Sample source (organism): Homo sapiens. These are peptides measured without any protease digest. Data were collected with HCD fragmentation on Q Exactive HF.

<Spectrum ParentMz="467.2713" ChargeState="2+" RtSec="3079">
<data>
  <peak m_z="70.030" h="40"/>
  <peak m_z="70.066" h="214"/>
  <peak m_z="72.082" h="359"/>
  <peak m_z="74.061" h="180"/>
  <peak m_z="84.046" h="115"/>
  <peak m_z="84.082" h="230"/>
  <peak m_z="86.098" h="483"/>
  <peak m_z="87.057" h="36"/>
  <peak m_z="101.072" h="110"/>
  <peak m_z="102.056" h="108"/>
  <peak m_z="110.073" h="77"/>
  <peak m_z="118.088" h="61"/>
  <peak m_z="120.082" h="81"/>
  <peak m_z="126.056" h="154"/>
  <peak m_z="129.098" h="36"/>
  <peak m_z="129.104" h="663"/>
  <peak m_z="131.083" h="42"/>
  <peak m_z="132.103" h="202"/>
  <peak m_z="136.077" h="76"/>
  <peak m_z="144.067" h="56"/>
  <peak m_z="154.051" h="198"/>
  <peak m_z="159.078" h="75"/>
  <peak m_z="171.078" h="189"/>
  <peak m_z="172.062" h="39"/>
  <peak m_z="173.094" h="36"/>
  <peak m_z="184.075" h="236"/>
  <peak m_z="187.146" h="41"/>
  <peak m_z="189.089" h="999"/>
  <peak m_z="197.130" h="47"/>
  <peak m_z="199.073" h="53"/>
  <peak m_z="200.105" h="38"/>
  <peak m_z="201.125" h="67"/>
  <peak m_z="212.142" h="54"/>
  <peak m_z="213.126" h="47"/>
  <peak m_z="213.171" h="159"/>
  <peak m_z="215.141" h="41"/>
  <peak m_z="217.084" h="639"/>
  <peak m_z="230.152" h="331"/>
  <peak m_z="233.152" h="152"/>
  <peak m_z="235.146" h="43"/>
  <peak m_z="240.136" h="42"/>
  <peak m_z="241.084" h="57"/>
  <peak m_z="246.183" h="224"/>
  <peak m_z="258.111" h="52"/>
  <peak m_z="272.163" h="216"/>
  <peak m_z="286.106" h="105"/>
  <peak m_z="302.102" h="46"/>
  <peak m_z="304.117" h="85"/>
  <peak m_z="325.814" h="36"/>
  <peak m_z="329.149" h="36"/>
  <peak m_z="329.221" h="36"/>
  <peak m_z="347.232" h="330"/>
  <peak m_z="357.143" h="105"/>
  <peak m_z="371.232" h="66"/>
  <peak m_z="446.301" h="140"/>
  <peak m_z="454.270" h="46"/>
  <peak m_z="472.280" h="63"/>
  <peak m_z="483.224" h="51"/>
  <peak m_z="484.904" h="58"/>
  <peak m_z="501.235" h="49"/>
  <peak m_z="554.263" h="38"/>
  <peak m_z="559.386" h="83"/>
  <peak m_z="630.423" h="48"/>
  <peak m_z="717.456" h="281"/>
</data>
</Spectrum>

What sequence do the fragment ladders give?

The precursor ion at m/z 467.2713 carries charge 2+, so its neutral mass is 932.528 Da.

y-ion ladder, read starting at the C-terminus, from H2O plus a proton (19.018):
y1 118.088: +99.070 = V
y2 246.183: +128.095 = K
y3 347.232: +101.049 = T
y4 446.301: +99.069 = V
y5 559.386: +113.085 = L/I
y6 630.423: +71.037 = A
y7 717.456: +87.033 = S
Remainder from the last y ion to MH+: 216.08 = perhaps C + L/I, or D + T, or E + S (order unknown)

Reading from the N-terminal end, the b series starts at a proton (1.007):
b2 217.084: +216.077 = perhaps C + L/I, or D + T, or E + S (order unknown)
b3 304.117: +87.033 = S

That gives [gap 216.077]SALVTKV; these steps do not settle the rest. L is written for L/I.

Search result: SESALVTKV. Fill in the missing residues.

SE accounts for the 216.077 gap (calc. 216.075).
The whole peptide comes to 932.518 Da, against 932.528 measured.

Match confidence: confident, 99%
Fragment annotation: immonium V = 72.082, immonium T = 74.061, immonium E-18 = 84.046, immonium K-17 = 84.082, immonium L/I = 86.098, immonium E = 102.056, y(1) = 118.088, int SA-28 = 131.083, int SA = 159.078, a(2) = 189.089, b(2)-18 = 199.073, int VT = 201.125, int TK-18 = 212.142, y(4)-17^2 = 215.141, b(2) = 217.084, int TK = 230.152, y(2) = 246.183, int SAL = 272.163, b(3)-18 = 286.106, b(3) = 304.117, y(3)-18 = 329.221, y(3) = 347.232, b(4)-18 = 357.143, int SALV = 371.232, y(4) = 446.301, y(5) = 559.386, y(6) = 630.423, y(7) = 717.456